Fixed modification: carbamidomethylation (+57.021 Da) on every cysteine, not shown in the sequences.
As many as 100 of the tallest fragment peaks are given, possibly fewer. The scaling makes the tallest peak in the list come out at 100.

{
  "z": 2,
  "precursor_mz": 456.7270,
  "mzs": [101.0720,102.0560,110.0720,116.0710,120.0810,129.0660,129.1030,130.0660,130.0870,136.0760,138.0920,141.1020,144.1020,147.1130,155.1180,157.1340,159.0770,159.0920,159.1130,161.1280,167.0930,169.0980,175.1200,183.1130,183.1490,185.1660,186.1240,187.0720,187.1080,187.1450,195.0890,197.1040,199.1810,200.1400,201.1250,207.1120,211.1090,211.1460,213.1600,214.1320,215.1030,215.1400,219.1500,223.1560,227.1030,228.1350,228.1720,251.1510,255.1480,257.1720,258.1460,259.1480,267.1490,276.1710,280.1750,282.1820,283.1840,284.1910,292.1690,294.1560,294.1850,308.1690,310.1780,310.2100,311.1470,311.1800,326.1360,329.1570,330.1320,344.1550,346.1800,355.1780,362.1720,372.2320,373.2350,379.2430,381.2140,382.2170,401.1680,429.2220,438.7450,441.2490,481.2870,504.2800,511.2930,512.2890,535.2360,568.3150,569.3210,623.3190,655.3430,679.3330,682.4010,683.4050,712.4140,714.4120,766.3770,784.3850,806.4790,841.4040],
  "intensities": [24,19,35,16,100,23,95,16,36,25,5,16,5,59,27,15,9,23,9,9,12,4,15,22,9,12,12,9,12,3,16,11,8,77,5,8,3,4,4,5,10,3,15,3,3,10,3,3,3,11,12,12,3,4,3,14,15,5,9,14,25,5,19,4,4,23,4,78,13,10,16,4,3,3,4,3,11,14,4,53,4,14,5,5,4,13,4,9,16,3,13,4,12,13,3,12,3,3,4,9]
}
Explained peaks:
  101.0720 a2
  102.0560 E immonium
  120.0810 F immonium
  129.0660 b2
  129.1030 y1-H2O
  130.0870 y1-NH3
  147.1130 y1
  276.1710 y2-H2O
  294.1850 y2
  330.1320 int(GEE(me))
  362.1720 int(E(me)AF)
  401.1680 b4
  441.2490 y3
  512.2890 y4
  655.3430 y5
  766.3770 y6-H2O
  784.3850 y6
  841.4040 y7
Candidate: AGEE(me)AFFK
How sure: fair
Other candidates: AGE(me)EAFFK [speculative]
Too few site-determining ions to place the modification firmly.

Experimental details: The sample comes from Neurospora crassa. Sample details: strain: FGSC 2489; genotype: wild type; medium: Vogel's salts, pre-grown on 2% sucrose; treatment: cellobiose; dose: 0.5%; time: 2 minute. enzyme=trypsin. Acquisition was done on Q Exactive.